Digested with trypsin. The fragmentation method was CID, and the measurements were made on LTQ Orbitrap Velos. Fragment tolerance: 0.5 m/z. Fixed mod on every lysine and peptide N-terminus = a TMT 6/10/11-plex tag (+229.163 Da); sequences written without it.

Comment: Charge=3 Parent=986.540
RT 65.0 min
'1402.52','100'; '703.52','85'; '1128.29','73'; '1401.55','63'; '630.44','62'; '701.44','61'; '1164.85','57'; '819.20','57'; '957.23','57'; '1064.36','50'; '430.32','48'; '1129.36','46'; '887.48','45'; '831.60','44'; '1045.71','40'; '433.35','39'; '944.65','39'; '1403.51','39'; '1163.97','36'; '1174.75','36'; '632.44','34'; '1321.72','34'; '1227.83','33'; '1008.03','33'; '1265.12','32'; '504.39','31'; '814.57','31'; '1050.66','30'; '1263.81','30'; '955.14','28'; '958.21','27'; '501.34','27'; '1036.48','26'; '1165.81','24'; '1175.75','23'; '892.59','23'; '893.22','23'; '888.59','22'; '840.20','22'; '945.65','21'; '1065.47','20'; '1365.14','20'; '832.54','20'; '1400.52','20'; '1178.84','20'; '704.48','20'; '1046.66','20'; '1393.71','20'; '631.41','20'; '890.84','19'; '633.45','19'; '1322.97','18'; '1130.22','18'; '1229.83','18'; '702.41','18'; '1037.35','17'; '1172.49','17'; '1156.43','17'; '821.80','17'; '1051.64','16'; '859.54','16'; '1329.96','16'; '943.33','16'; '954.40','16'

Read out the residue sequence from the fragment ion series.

With a charge of 3+, the precursor at m/z 986.540 amounts to 2956.598 Da as a neutral molecule.

With water plus a proton (19.018) as the starting point, the y ladder from the C-terminus reads:
y2 433.35: +414.33 = tentatively G + K(+229.16), order unknown
y3 504.39: +71.04 = A
y4 632.44: +128.05 = Q
y5 703.52: +71.08 = A
y6 831.60: +128.08 = Q
y7 944.65: +113.05 = L/I
y8 1045.71: +101.06 = T
y9 1174.75: +129.04 = E
y10 1321.72: +146.97 = F
End of the y ladder to MH+: 1635.89 = a gap of unknown composition

Here is the b series, read from the N-terminus and starting from a proton (1.007):
b2 430.32: +429.31 = tentatively A + E, or C + P, or L/I + S, or T + V, after taking off the terminal +229.16, order unknown
b3 501.34: +71.02 = A
b4 630.44: +129.10 = E
b5 701.44: +71.00 = A
b6 887.48: +186.04 = W
b7 1050.66: +163.18 = Y

Across the two ladders, b 1050.66 to the complement of y 1321.72: 586.23 = a gap of unknown composition

Together the steps give [429.31 Da]AEAWY[586.23 Da]FETLQAQA[414.33 Da], with each open stretch written as its mass. Leu and Ile weigh the same, so both are written L.

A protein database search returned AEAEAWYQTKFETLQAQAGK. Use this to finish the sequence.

Gap 429.31 -> [+229.1629]-AE (429.243)
Gap 586.23 -> QTK[+229.1629] (586.364)
Gap 414.33 -> GK[+229.1629] (414.279)
Whole peptide: calculated 2956.590 Da, measured 2956.598.

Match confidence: 99%
Ions assigned: b2 (430.32); y2 (433.35); b3 (501.34); y3 (504.39); b4 (630.44); b4+i (631.41); y4 (632.44); y4+i (633.45); b5 (701.44); b5+i (702.41); y5 (703.52); y5+i (704.48); b10(2+) (819.20); y6 (831.60); y6+i (832.54); y11(2+) (840.20); a6 (859.54); b6 (887.48); b6+i (888.59); y12(2+) (890.84); b11(2+) (892.59); y7 (944.65); y7+i (945.65); b12(2+) (957.23); y14(2+) (1036.48); y8 (1045.71); y8+i (1046.66); b7 (1050.66); b7+i (1051.64); b14(2+) (1064.36); b15(2+) (1128.29); b16(2+) (1163.97); y16(2+) (1164.85); y9 (1174.75); y9+i (1175.75); b17(2+) (1227.83); y18(2+) (1265.12); y10 (1321.72)